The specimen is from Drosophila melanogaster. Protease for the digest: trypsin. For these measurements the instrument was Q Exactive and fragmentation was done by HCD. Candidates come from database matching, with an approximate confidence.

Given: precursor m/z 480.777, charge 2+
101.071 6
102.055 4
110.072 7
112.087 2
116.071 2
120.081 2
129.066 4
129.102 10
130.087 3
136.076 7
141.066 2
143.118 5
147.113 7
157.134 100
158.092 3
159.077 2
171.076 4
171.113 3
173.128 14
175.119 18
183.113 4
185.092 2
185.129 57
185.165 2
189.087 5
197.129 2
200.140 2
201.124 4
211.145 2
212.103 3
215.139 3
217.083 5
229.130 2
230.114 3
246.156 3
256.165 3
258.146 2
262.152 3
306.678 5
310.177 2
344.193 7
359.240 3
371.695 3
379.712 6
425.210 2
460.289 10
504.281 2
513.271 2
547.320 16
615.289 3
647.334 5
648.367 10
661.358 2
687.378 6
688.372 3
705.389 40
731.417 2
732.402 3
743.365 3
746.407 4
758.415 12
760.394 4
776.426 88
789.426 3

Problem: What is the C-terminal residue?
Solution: That is arginine (R).

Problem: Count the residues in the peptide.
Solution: Number of residues: 10.

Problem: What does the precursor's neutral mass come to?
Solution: From (m/z − 1.00728) × 2 we get 959.539 Da.

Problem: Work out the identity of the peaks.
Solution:
y1 175.119
y2 246.156
y3 359.240
y4 460.289
y5 547.320
y6 648.367
y7 705.389
y8 776.426
b2 185.129
b3 256.165
y1-NH3 158.092
y2-NH3 229.130
y7-H2O 687.378
y7-H2O²⁺ 344.193
y8-H2O 758.415
y8-H2O²⁺ 379.712
a2 157.134
internal-AG-CO 101.071
internal-AG 129.066
internal-GT-H2O 141.066
internal-GT 159.077
internal-TS-H2O 171.076
internal-TS 189.087
internal-TL-H2O 197.129
internal-AGT-H2O 212.103
internal-TL 215.139
internal-AGT 230.114
Imm-R-NH3 112.087

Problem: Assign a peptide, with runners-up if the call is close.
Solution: ALAGTSTLAR, almost certain, 99%

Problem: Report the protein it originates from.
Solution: Kinesin like protein 67a (Klp67A, P91945), residues 780 to 789.

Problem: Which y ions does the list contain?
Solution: y1, y2, y3, y4, y5, y6, y7 and y8.

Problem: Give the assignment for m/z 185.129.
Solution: m/z 185.129 = b2; the first 2 residues (AL), charge 1+.

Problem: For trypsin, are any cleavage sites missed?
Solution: Missed sites: 0.